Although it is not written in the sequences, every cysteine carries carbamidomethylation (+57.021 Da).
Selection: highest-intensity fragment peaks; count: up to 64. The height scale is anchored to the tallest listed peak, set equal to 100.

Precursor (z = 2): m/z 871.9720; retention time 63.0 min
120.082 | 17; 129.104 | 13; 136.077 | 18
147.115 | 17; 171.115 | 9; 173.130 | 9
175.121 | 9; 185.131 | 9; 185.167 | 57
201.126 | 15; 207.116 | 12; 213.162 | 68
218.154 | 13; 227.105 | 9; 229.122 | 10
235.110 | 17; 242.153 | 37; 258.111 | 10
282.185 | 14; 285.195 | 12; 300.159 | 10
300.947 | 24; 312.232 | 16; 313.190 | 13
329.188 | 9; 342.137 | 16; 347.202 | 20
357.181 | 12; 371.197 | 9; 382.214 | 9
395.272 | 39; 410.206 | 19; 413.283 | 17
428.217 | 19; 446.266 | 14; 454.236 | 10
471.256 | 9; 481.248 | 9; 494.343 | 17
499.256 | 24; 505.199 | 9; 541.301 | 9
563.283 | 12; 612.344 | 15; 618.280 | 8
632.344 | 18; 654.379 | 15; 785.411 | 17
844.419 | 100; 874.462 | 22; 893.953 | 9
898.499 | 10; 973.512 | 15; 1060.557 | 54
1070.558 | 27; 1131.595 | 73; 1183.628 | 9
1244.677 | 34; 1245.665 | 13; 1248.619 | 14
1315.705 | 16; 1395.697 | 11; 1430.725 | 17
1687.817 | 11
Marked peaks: {"y1-H2O": 129.104, "y1": 147.115, "y2-NH3": 201.126, "y2": 218.154, "b3": 242.153, "int(ADA)": 258.111, "a4": 285.195, "int(LAD)": 300.159, "b4": 313.190, "y3-H2O": 329.188, "y3": 347.202, "int(GLAD)": 357.181, "int(LADA)": 371.197, "b5-H2O": 410.206, "b5": 428.217, "y4": 446.266, "b6-H2O": 481.248, "b6": 499.256, "b7": 612.344, "y5": 632.344, "y7": 874.462, "y8": 973.512, "y9": 1060.557, "y10": 1131.595, "y11": 1244.677, "y12": 1315.705, "y13": 1430.725}
First choice: AGLADALASVNQWVEAK (99%)
Modified residues: none
Elemental formula: C77H123N21O25
Monoisotopic mass: 1741.8999 Da
Error: +16.9 ppm
Matched intensity: 44%
Bond coverage: 13 of 16
Measured neutral mass: 1741.929 Da
Order not fixed by the main ion series: A1-L3, N11-Q12

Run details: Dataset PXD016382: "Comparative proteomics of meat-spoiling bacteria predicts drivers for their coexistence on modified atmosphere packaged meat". Experimental condition: material: bacterial cells; medium: meat simulation medium; time: exponential growth phase. The enzyme used for digestion was trypsin. The instrument was Q Exactive HF-X, and the fragmentation method was HCD.